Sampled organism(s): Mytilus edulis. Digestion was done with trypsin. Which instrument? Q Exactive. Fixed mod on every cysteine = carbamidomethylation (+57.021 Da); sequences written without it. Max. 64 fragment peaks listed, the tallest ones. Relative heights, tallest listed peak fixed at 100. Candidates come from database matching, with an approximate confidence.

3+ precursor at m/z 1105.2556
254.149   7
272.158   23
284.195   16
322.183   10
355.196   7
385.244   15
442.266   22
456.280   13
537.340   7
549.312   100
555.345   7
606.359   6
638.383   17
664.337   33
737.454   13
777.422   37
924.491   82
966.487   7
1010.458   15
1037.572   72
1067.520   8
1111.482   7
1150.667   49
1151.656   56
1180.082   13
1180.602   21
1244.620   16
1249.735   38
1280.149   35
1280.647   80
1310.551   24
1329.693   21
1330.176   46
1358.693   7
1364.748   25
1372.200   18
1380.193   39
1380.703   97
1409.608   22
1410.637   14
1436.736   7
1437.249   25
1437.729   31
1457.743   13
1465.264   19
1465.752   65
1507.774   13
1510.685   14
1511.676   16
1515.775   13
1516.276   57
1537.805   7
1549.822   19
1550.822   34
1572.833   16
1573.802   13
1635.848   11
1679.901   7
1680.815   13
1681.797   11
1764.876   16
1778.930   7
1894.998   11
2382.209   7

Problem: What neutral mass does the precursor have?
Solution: Evaluating 3 × (m/z − 1.00728) gives 3312.745 Da.

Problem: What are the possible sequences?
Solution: VALTGLTVAEYFRDVEGQDVLLFIDNIFR
How sure: 0.99

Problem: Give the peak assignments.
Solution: y4 (549.312); y23++ iso1 (1380.703); y7 (924.491); y21++ iso1 (1280.647); y8 (1037.572); y9 (1150.667); y23++ (1380.193); y10 (1249.735); y6 (777.422); y21++ (1280.149); y13 iso1 (1550.822); y5 (664.337); y11 (1364.748); int. LTG (272.158); b5 (442.266); y22++ (1329.693); y25++ (1465.264); y13 (1549.822); b7-H2O (638.383); b3 (284.195); y20++ (1244.620); b16 (1764.876); b4 (385.244); y26++ (1515.775); y19++ (1180.082); b8-H2O (737.454); b15 (1635.848); y2 (322.183); b18-H2O++ (966.487); int. LTG-H2O (254.149); b6 (555.345); y24++ (1436.736); b6-H2O (537.340)

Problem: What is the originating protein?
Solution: ATP synthase subunit beta (MEDL_31158, A0A8S3S6H1), residues 260 to 288.

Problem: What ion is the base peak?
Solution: Ion y4 is the peak at m/z 549.312: the last 4 residues (NIFR), charge 1+.

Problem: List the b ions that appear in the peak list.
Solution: b3, b4, b5, b6, b15 and b16.